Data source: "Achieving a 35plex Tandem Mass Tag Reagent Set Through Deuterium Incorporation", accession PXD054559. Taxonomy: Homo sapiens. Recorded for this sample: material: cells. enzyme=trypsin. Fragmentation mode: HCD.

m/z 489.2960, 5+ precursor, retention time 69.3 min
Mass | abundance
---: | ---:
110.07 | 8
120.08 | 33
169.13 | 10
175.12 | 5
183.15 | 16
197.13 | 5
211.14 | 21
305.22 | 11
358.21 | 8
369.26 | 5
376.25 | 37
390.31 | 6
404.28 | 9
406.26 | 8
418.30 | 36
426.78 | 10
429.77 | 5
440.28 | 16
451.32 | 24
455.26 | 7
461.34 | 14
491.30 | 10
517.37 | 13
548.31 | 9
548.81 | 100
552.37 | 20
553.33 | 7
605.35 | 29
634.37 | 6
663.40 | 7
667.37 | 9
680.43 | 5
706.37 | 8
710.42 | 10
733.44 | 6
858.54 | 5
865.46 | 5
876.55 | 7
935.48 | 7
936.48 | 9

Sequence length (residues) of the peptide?
The peptide is 13 residues long.

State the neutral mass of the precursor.
M = (m/z − 1.00728) × 5 = 2441.444 Da.

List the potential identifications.
(+304.21)-K(+304.21)DEDIPLFPVQTK(+304.21) [very high]

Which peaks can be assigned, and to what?
120.08 (imm. F), 169.13 (int. PV-CO), 183.15 (int. IP-CO), 197.13 (int. PV), 211.14 (int. IP), 305.22 (cleaved tag), 358.21 (int. PLF), 369.26 (b1++), 426.78 (b2++), 429.77 (y5-H2O++), 451.32 (y1), 455.26 (int. PLFP), 491.30 (b3++), 548.81 (b4++), 552.37 (y2), 605.35 (b5++), 663.40 (y3-NH3), 680.43 (y3), 710.42 (b7++), 858.54 (y5-H2O), 876.55 (y5)

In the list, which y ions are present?
y1, y2, y3 and y5.

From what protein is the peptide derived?
ATP-dependent RNA helicase DDX24 (DDX24, Q9GZR7), residues 708 to 720.

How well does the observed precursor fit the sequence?
The error is +3.5 ppm relative to the theoretical m/z of 489.2943.